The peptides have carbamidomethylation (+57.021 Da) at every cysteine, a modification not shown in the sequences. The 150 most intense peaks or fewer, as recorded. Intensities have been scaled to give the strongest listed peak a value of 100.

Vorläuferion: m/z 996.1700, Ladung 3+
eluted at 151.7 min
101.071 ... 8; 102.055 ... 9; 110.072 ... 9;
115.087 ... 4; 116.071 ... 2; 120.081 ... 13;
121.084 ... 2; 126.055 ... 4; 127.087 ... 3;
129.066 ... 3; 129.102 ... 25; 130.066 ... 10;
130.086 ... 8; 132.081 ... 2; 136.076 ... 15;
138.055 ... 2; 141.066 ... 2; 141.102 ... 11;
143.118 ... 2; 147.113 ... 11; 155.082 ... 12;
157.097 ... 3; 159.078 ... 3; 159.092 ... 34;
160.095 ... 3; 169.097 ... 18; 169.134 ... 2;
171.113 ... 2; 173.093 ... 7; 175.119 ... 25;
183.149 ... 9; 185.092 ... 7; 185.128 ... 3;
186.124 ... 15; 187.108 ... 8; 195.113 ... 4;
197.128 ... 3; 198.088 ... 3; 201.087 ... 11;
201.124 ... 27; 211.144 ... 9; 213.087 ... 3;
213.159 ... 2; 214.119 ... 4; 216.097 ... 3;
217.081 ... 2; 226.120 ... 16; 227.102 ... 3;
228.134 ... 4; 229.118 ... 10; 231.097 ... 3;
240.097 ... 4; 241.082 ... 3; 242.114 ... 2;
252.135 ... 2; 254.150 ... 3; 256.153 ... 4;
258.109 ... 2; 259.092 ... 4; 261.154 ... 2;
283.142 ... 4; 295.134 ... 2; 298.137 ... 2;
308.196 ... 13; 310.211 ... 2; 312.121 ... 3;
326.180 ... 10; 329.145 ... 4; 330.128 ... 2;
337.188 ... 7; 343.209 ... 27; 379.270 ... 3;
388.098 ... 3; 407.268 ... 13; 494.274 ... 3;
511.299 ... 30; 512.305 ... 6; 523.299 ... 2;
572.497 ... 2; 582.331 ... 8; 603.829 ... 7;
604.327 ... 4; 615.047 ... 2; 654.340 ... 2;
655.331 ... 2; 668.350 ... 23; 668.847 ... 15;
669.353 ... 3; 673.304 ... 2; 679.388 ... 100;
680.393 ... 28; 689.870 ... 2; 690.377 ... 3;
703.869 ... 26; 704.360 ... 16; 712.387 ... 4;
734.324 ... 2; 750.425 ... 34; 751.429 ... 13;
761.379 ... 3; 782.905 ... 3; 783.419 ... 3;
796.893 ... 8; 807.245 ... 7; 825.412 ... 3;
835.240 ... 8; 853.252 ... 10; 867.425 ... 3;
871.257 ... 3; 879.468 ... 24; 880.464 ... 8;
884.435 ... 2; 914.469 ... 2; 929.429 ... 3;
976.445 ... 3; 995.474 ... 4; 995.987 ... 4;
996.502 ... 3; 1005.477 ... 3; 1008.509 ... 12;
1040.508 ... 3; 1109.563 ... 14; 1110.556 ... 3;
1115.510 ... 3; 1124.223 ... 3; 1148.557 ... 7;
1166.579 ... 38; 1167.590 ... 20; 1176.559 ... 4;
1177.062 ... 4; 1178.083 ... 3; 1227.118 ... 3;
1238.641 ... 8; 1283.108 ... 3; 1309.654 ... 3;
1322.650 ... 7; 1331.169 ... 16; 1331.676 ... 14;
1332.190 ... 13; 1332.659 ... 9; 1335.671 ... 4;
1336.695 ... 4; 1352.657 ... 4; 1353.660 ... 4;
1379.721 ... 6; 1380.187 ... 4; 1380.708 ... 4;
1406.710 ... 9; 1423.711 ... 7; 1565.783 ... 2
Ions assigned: y1 175.119, y3 343.209, y5 511.299, y5(2+) 256.153, y6 582.331, y7 679.388, y8 750.425, y9 879.468, y10 1008.509, y11 1109.563, y12 1166.579, y13 1352.657, y14 1423.711, y22(2+) 1176.559, y25(2+) 1331.169, b2 229.118, b25(2+) 1322.650, y3-17 326.180, y5-17 494.274, y12-18 1148.557, y19-17(2+) 976.445, a2 201.124, int. SA-18 141.066, int. AP-28 141.102, int. SA 159.078, int. AP 169.097, int. AE-28 173.093, int. LP-28 183.149, int. PP 195.113, int. AE 201.087, int. LP 211.144, int. TE-18 213.087, int. LV 213.159, int. ES 217.081, int. VQ 228.134, int. TE 231.097, int. EE-18 241.082, int. EE 259.092, int. LPP 308.196, int. PLV 310.211, int. AEE-18 312.121, int. AEE 330.128, int. APAP 337.188, int. PPLV 407.268, Q immonium 101.071, E immonium 102.055, W immonium 159.092, W immonium 13C 160.095, y5 13C 512.305, y7 13C 680.393, y8 13C 751.429, y9 13C 880.464, y12 13C 1167.590, y22(2+) 13C 1177.062, y25(2+) 13C 1331.676, y13 13C 1353.660
Match: DLPPLVVQRESAEEAWGTEEAPAPAPAR
ID confidence: very high, 99%
Other possibilities: none
Mods: none
Monoisotopic mass: 2985.4832 Da
Error: +1.7 ppm
Share of listed intensity explained: 58%
Cleavages seen: 15 of 27
Protein match: Biogenesis of lysosome-related organelles complex 1 subunit 3 (BLOC1S3, Q6QNY0)
Neutral mass: 2985.488 Da
Order not fixed by the main ion series: D1-L2, P4-V6, V7-E14, P24-A25, P26-A27

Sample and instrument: This sample is of Homo sapiens origin. Conditions of this sample: material: peripheral blood mononuclear cells; treatment: untreated control; extract: cytoplasmic proteins; method: LC-MS/MS, Q Exactive. Digest: trypsin. The data were collected using HCD fragmentation.